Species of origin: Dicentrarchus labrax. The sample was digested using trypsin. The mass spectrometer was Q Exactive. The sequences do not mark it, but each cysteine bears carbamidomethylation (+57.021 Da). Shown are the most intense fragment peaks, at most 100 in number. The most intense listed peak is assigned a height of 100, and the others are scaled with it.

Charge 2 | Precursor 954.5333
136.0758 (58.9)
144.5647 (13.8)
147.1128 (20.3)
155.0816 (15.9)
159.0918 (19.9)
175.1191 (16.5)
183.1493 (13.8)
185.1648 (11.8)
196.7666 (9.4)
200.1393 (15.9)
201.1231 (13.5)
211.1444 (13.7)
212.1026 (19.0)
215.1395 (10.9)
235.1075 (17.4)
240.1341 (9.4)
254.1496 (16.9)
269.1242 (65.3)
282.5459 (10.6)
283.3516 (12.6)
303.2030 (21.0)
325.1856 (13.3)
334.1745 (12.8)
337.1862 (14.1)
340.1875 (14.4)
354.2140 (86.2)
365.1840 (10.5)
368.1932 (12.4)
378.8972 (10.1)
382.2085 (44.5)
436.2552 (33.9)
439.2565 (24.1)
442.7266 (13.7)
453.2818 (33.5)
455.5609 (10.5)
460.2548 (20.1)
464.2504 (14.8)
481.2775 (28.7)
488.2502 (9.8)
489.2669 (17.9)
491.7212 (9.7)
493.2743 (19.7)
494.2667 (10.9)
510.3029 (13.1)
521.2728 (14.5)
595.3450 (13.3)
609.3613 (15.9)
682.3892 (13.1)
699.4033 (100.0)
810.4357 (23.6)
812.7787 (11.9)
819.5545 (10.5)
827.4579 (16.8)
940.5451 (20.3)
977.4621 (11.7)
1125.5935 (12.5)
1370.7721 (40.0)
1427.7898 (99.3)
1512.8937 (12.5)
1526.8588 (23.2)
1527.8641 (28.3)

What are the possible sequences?
GPNIVGPYGLLQPIADGVK (99%)

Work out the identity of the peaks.
immonium Y = 136.08, y(1) = 147.11, b(2) = 155.08, internal PI-CO = 183.15, internal PI = 211.14, internal PN = 212.10, internal VGP = 254.15, b(3) = 269.12, y(3) = 303.20, internal PNI = 325.19, internal YGL = 334.17, a(4) = 354.21, b(4)-NH3 = 365.18, b(4) = 382.21, a(5) = 453.28, b(5)-NH3 = 464.25, b(5) = 481.28, y(5) = 489.27, b(6)-NH3 = 521.27, y(7) = 699.40, y(8)-NH3 = 810.44, y(8) = 827.46, y(9) = 940.55, y(13) = 1370.77, y(14) = 1427.79, y(15) = 1526.86, y(15) 13C = 1527.86